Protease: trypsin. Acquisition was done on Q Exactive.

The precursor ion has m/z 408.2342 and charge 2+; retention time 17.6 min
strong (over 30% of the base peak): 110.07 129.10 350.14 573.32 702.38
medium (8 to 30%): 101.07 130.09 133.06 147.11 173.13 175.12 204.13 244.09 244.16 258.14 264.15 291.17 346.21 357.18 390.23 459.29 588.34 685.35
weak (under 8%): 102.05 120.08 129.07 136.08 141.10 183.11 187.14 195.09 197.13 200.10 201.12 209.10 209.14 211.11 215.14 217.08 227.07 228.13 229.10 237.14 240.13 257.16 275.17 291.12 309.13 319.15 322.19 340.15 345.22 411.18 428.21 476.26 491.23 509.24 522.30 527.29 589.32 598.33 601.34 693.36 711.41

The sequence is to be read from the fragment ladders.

Given a precursor m/z of 408.2342 and a charge of 2+, the neutral mass equals 814.454 Da.

Series: y; read from: C-terminus; start: water plus a proton (19.018):
y1 147.11: +128.09 = K
y2 275.17: +128.06 = Q
y3 346.21: +71.04 = A
y4 459.29: +113.08 = L/I
y5 588.34: +129.05 = E
y6 702.38: +114.04 = N
From the end of the y ladder to the whole peptide (MH+): 113.08 = L/I

b series, N-terminal end first, starting from the mass of a proton (1.007):
b2 228.13: +227.12 = a gap that could be A + R, or L/I + N, or Q + V
b3 357.18: +129.05 = E

Peptide matched to the spectrum: INELAQK, computed mass 814.455 Da. The steps do not tell L from I, so the letters chosen there are not shown by the ladders.

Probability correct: 0.99
Annotation: 101.07 Q immonium, 102.05 E immonium, 129.10 y1-H2O, 130.09 y1-NH3, 147.11 y1, 211.11 b2-NH3, 228.13 b2, 257.16 y2-H2O, 258.14 y2-NH3, 275.17 y2, 340.15 b3-NH3, 346.21 y3, 357.18 b3, 428.21 NELA internal, 459.29 y4, 588.34 y5, 685.35 y6-NH3, 702.38 y6